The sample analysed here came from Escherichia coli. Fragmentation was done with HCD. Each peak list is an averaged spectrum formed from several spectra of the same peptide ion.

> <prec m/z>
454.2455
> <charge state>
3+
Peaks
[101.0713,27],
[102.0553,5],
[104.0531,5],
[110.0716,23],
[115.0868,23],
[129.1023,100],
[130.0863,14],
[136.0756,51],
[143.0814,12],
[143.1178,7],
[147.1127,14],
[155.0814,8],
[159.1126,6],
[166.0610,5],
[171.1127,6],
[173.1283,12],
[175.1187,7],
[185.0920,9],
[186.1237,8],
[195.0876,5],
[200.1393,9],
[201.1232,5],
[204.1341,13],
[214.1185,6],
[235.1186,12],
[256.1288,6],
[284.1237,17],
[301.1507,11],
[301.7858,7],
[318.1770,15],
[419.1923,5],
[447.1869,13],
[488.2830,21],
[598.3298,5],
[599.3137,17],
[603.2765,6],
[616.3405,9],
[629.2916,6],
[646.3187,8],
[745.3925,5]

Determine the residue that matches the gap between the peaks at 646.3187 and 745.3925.
Delta = 99.0738; match: valine (V) (residue mass 99.0684).

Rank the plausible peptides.
  AKPGEYVQGINGK 99%

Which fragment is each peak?
101.07 -> imm(Q) | 102.06 -> imm(E) | 129.10 -> y1-H2O+ | 130.09 -> y1-NH3+ | 136.08 -> imm(Y) | 147.11 -> y1+ | 186.12 -> y2-H2O+ | 200.14 -> b2+ | 204.13 -> y2+ | 284.12 -> int(PGE) | 301.15 -> y3-NH3+ | 318.18 -> y3+ | 447.19 -> int(PGEY) | 488.28 -> y5+ | 599.31 -> y6-NH3+ | 616.34 -> y6+ | 629.29 -> b6-NH3+ | 646.32 -> b6+ | 745.39 -> b7+

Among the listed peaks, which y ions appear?
y1, y2, y3, y5 and y6.

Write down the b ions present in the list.
b2, b6 and b7.